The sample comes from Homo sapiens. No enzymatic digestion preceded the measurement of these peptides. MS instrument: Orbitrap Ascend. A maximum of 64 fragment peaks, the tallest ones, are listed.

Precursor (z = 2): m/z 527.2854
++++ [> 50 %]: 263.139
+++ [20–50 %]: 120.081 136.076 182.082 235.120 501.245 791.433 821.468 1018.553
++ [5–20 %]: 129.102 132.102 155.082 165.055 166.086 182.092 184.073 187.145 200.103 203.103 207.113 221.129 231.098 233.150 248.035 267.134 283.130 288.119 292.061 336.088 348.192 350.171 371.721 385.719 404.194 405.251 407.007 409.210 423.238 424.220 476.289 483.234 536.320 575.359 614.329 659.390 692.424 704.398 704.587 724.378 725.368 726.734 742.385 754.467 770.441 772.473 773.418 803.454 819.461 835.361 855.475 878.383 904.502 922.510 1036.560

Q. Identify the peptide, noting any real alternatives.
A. KYLAVESPF
Probability: 99%
Also possible: none found

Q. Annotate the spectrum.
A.
166.086: y(1)
263.139: y(2)
350.171: y(3)
405.251: b(3)
476.289: b(4)
575.359: b(5)
704.398: b(6)
791.433: b(7)
773.418: b(7)-H2O
348.192: int YLA
120.081: Imm-F
136.076: Imm-Y

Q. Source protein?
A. Carnitine O-palmitoyltransferase 1, liver isoform (CPT1A, P50416), residues 665 to 673.

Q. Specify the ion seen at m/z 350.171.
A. The ion y(3) gives the peak at m/z 350.171; it corresponds to the last 3 residues (SPF), charge 1+.